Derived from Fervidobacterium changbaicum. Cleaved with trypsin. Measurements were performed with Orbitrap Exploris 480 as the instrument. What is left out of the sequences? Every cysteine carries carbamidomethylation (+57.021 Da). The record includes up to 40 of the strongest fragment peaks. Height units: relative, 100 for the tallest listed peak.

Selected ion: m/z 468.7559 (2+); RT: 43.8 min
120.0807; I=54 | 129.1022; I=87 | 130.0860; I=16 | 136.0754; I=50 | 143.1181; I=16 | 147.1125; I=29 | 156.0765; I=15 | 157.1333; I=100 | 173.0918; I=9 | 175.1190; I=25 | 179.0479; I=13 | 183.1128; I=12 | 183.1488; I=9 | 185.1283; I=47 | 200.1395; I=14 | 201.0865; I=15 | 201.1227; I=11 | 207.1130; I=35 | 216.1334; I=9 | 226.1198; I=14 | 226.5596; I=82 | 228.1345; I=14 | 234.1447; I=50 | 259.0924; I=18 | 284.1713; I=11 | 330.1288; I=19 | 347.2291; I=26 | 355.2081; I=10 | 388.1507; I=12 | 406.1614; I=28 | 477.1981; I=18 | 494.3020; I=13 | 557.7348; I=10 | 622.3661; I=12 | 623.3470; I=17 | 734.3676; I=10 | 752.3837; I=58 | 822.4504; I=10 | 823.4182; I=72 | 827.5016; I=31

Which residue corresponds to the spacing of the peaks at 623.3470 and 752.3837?
Spacing 129.0367 -> glutamate (E), residue mass 129.0426.

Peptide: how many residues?
Number of residues: 8.

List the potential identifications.
LAEEFISK, almost certain, 99%

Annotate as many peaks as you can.
147.1125 [y1] | 234.1447 [y2] | 347.2291 [y3] | 494.3020 [y4] | 623.3470 [y5] | 752.3837 [y6] | 823.4182 [y7] | 185.1283 [b2] | 129.1022 [y1-H2O] | 130.0860 [y1-NH3] | 216.1334 [y2-H2O] | 734.3676 [y6-H2O] | 157.1333 [a2] | 173.0918 [int(AE-CO)] | 183.1128 [int(IS-H2O)] | 201.0865 [int(AE)] | 201.1227 [int(IS)] | 259.0924 [int(EE)] | 330.1288 [int(AEE)] | 388.1507 [int(EEF-H2O)] | 406.1614 [int(EEF)] | 477.1981 [int(AEEF)] | 120.0807 [imm F]

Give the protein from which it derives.
ATP-dependent DNA helicase RecG (CBS1_03895, A0ABX5QR86), residues 344 to 351.

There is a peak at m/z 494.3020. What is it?
The peak at m/z 494.3020 belongs to y4, i.e. the last 4 residues (FISK), charge 1+.